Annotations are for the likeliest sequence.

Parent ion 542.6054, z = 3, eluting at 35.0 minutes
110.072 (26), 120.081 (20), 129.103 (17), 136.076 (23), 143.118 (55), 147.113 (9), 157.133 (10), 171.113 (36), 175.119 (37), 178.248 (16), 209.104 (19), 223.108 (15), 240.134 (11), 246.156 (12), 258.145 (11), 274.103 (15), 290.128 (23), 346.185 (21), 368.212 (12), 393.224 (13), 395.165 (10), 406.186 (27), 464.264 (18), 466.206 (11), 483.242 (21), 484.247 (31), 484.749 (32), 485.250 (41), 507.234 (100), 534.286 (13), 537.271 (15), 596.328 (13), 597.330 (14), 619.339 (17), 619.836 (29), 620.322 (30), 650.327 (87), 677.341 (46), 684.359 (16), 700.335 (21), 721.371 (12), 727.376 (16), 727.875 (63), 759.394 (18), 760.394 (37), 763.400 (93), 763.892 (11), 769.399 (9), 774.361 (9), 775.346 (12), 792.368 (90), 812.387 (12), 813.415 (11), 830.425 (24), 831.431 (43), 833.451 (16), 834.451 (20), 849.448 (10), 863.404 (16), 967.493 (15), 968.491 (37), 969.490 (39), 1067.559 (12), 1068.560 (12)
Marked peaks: 175.119: y1 +R, 246.156: y2 +A, 406.186: y3 +C(cam), 507.234: y4 +T, 620.322: y5 +L, 677.341: y6 +G, 792.368: y7 +N(deam), 863.404: y8 +A, 393.224: b4, 464.264: b5 +A, 650.327: b7 +AD, 834.451: b9 +LA, 774.361: y7-H2O, 775.346: y7-NH3, 157.133: a2, 395.165: internal HAAD, 110.072: imm. H
Best match: IAAHAADLAN(deam)GLTC(cam)AR
Chance of being right: 99%
Next best: nothing close
Modified residues: deamidation on N10 and carbamidomethylation on C14; Intensity explained: 35%; Precursor neutral mass: 1624.794 Da; Residues whose order the peaks leave open: I1-H4, A6-D7

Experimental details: The sample was obtained from Moorella thermoacetica ATCC 39073. Sample conditions: strain: ATCC 39073. Proteins were digested with trypsin. The instrument was Orbitrap Fusion Lumos, and the fragmentation method was HCD.